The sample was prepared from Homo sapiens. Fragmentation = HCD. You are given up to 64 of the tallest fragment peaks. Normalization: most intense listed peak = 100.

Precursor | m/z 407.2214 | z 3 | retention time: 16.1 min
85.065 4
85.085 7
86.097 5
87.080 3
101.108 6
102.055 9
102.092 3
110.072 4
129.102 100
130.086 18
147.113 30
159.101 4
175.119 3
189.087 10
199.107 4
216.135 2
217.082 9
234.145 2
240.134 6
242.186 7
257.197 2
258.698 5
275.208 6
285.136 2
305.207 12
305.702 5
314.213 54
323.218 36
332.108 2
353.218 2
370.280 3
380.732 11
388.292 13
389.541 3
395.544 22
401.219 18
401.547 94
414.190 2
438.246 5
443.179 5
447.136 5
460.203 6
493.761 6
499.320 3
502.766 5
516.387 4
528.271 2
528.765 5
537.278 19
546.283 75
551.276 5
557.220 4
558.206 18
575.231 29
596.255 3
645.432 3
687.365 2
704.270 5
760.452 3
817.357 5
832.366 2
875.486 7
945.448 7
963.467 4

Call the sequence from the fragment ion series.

Precursor neutral mass is 1218.642 Da (m/z 407.2214, charge state 3+).

Starting from water plus a proton (19.018), the y series reads from the C-terminus:
y1 147.113: +128.095 = K
y2 275.208: +128.095 = K
y3 388.292: +113.084 = L/I
y4 516.387: +128.095 = K
y5 645.432: +129.045 = E
y6 760.452: +115.020 = D
y7 875.486: +115.034 = D
The whole peptide (MH+) lies 344.16 above the last y ion, matching a stretch of undetermined residues

With a proton (1.007) as the starting point, the b ladder from the N-terminus reads:
b2 216.135: +215.128 = a mass that would fit K + S
b4 460.203: +244.068 = a mass that would fit D + E
b5 575.231: +115.028 = D
b6 704.270: +129.039 = E
b7 832.366: +128.096 = K
b8 945.448: +113.082 = L/I
Mass difference, last b ion to MH+ minus H2O: 256.19 = tentatively K + K

The complement of y 875.486 lies 129.04 from b 216.135: E

Combined: <gap 215.128>EDDEKLKK. These steps give only the mass of each gap. Each L may be isoleucine.

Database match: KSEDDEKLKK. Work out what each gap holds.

215.128 Da is KS, whose residues add up to 215.127.
Calculated mass 1218.646 Da; observed 1218.642 Da.

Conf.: 99%
What each peak is:
86.097	L/I immonium
101.108	a1
102.055	E immonium
129.102	y1-18
130.086	y1-17
147.113	y1
189.087	internal-SE-28
199.107	b2-17
216.135	b2
217.082	internal-SE
242.186	internal-KL
257.197	y2-18
258.698	y4^2+
275.208	y2
314.213	y5-18^2+
323.218	y5^2+
332.108	internal-SED
370.280	y3-18
380.732	y6^2+
388.292	y3
401.219	parent-18^3+
401.547	parent-17^3+
438.246	y7^2+
443.179	b4-17
447.136	internal-SEDD
460.203	b4
493.761	y8-18^2+
499.320	internal-EKLK
502.766	y8^2+
516.387	y4
528.271	b9-18^2+
528.765	b9-17^2+
537.278	b9^2+
546.283	y9^2+
557.220	b5-18
558.206	b5-17
575.231	b5
645.432	y5
704.270	b6
760.452	y6
832.366	b7
875.486	y7
945.448	b8